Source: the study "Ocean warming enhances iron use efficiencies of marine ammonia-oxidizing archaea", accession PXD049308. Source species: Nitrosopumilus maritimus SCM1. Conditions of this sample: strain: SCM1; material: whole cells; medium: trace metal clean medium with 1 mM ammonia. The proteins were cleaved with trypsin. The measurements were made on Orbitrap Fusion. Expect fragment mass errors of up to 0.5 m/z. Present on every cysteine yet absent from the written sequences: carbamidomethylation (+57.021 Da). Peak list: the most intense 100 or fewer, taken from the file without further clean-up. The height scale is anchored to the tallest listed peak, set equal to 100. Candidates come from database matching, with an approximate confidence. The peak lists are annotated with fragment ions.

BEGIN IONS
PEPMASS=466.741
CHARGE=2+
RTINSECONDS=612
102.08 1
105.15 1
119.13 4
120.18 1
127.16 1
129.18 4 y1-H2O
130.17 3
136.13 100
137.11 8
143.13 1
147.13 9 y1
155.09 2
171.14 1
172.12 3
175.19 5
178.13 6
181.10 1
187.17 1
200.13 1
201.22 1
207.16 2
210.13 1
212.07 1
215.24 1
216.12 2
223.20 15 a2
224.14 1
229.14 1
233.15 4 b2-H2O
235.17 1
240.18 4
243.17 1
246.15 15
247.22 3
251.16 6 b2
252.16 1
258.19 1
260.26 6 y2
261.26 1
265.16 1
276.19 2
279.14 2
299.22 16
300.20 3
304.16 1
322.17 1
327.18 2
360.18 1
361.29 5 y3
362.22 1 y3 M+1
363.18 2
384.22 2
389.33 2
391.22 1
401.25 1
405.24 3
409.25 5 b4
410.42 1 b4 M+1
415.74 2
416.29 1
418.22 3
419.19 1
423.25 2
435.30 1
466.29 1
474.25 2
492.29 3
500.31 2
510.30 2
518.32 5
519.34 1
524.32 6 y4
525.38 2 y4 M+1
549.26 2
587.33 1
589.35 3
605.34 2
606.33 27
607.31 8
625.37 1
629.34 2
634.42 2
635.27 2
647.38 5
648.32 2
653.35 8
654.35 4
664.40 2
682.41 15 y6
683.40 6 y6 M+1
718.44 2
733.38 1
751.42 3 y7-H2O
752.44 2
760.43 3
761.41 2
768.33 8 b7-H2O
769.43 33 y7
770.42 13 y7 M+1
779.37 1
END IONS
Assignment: YSGTYTIK
Assignment confidence: almost certain, 99%
Next best: none in contention
PTMs: none
Theoretical neutral mass: 931.4651 Da
Intensity explained: 30%
Protein match: PEFG-CTERM sorting domain-containing protein (Nmar_0343, A9A455)
Protein positions: 123-130
Precursor neutral mass: 931.467 Da